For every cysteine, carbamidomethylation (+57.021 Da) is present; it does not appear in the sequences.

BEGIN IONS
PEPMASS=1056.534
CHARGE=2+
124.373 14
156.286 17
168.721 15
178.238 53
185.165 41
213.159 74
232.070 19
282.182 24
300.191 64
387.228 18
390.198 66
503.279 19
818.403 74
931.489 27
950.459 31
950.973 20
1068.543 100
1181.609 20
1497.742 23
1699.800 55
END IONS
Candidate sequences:
- LVSLSDDNSLHLWEINEK (99%)
Mods: none
Elemental formula: C93H146N24O32
Calculated mass: 2111.0535 Da
Explained intensity: 77%
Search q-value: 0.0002
Measured neutral mass: 2111.053 Da
What each peak is: 390.198 is y3, 503.279 is y4, 818.403 is y6, 931.489 is y7, 1068.543 is y8, 1497.742 is y12, 1699.800 is y14, 950.459 is y16++, 213.159 is b2, 300.191 is b3, 282.182 is b3-H2O, 185.165 is a2

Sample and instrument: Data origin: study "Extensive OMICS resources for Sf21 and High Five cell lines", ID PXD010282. Species listed for the study: Spodoptera frugiperda and Trichoplusia ni. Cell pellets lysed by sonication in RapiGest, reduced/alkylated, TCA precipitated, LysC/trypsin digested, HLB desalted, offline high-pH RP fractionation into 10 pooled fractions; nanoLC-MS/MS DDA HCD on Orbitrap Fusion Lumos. Sample details: strain: High Five; material: cells; extract: tryptic peptides, high pH reversed-phase prefractionated; method: MaxQuant Andromeda peak list, HCD FTMS. Enzyme used for proteolysis: trypsin. Peaks come from MaxQuant's processed lists, in which most multiply charged fragments are given as 1+.